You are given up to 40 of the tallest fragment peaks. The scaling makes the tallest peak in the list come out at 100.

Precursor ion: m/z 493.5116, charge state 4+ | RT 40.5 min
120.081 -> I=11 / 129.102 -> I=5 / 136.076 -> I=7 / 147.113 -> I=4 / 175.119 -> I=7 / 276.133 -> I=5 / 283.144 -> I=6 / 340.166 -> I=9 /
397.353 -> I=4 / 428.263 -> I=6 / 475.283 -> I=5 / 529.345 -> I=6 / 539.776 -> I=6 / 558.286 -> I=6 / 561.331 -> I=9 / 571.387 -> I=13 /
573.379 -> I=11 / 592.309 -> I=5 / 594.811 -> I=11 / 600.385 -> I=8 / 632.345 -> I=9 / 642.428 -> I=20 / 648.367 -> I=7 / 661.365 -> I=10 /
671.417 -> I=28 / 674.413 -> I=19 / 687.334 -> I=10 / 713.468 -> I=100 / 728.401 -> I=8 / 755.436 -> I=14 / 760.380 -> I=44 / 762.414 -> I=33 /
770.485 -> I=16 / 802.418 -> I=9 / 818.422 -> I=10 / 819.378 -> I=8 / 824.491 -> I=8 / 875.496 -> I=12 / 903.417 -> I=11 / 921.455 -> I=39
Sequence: KAQTEEFYVITWEAKK (90%)
PTMs: none
Formula: C92H139N21O27
Monoisotopic mass: 1970.0149 Da
Explained intensity: 19%
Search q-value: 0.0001
Fragment ions: 147.113 is y1+, 475.283 is y4+, 661.365 is y5+, 762.414 is y6+, 875.496 is y7+, 558.286 is b5+, 687.334 is b6+, 129.102 is y1-H2O+, 120.081 is imm(F), 136.076 is imm(Y)

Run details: This sample is of Chlamydomonas reinhardtii origin. Conditions of this sample: material: cells, membrane-enriched pellet; treatment: control (UV-B blocked); time: 16 h; medium: High Salt Medium. Protein digestion was performed with trypsin. The instrument in this experiment was Q Exactive HF.